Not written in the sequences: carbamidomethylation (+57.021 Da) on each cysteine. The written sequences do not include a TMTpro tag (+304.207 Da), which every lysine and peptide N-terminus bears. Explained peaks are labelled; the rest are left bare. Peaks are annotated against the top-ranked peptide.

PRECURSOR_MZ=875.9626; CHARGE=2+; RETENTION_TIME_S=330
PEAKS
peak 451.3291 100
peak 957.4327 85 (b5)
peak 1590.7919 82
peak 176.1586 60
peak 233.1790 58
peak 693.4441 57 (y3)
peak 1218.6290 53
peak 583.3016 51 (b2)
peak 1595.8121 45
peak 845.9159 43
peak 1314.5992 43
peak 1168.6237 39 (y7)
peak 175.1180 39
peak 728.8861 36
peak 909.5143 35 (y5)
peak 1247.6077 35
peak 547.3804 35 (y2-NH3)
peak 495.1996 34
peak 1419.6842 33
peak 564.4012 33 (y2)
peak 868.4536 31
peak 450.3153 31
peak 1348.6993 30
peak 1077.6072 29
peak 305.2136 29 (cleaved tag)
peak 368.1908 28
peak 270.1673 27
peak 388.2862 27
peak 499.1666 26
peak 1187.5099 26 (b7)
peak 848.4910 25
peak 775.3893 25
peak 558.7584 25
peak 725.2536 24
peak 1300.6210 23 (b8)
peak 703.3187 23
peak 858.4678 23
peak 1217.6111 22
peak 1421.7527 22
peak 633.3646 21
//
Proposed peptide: YDCVDTEIK - confident
Mods: only the fixed ones | Molecular formula: C64[13C]14H125N13[15N]4O25S | Precursor mass error: +0.1 ppm | Bond coverage: 6 of 8 | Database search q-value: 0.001 | From protein: Secernin-1 (SCRN1, Q12765) | Location: 403-411 | Order not shown by the fragments: Y1-D2, C3-V4

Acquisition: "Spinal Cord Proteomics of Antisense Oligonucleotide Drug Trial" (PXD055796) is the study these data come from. Taxonomy: Homo sapiens. Conditions of this sample: run type: fraction series; material: spinal cord tissue; extract: high-pH reversed-phase peptide fraction; fraction: 56. Protein digestion was performed with trypsin. Data were collected with HCD fragmentation on Orbitrap Astral.